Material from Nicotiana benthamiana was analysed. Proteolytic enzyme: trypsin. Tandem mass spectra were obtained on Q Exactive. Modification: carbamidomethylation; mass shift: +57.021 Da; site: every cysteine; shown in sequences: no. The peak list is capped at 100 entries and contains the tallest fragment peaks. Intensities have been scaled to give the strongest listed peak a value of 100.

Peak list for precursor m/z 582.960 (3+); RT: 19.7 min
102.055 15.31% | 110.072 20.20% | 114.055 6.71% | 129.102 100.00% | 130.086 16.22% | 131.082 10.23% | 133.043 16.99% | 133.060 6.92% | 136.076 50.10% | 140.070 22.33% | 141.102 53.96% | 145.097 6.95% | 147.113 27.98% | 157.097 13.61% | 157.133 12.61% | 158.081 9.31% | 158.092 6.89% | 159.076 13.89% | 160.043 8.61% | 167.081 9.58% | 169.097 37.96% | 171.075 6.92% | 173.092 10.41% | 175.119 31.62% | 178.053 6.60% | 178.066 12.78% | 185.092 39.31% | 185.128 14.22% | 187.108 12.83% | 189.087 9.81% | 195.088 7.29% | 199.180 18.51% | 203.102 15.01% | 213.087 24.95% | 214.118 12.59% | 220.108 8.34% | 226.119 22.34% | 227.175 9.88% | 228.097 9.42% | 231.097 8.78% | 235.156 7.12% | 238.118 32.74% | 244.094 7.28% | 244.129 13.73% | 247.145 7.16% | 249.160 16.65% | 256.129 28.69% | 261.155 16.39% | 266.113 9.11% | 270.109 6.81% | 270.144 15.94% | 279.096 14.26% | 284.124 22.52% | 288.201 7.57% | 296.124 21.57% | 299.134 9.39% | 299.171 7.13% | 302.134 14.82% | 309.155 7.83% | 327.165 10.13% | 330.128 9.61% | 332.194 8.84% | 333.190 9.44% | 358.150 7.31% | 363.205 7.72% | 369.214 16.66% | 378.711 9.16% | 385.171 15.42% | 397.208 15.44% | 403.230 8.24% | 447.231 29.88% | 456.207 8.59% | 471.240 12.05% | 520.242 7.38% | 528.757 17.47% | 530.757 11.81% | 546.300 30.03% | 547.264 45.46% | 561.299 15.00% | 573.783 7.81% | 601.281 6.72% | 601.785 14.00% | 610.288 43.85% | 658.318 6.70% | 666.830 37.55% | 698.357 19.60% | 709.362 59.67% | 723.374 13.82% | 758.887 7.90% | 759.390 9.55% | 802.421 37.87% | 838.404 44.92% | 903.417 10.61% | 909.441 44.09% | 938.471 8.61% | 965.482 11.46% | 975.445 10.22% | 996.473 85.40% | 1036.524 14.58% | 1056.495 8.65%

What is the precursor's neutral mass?
The expression (m/z − 1.00728) × 3 evaluates to 1745.858 Da.

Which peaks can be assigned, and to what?
129.102 y1-H2O, 136.076 Imm-Y, 610.288 y11^2, 666.830 y12^2, 147.113 y1, 213.087 b2-H2O, 284.124 b3-H2O, 110.072 Imm-H, 698.357 y7, 528.757 y10^2, 261.155 y2, 130.086 y1-NH3, 397.208 b4-H2O, 102.055 a1, 203.102 a2, 561.299 y6, 302.134 b3, 723.374 y13^2, 244.129 y2-NH3, 214.118 internal-AAA, 471.240 y9^2, 903.417 b8-H2O, 131.082 y2^2, 759.390 y14^2 13C, 332.194 y3, 231.097 b2, 403.230 y4, 758.887 y14^2, 520.242 y10-NH3^2, 601.281 y11-H2O^2, 658.318 y12-NH3^2

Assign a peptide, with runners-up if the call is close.
ETALLYDDKHSAAANK
Confidence: secure
Looks chimeric with: APSAEYVNASR, charge 2, m/z 582.79; its peaks: 169.097 b2, 175.119 y1, 256.129 b3, 327.165 b4, 333.190 y3, 447.231 y4, 456.207 b5, 546.300 y5, 709.362 y6, 838.404 y7, 909.441 y8, 996.473 y9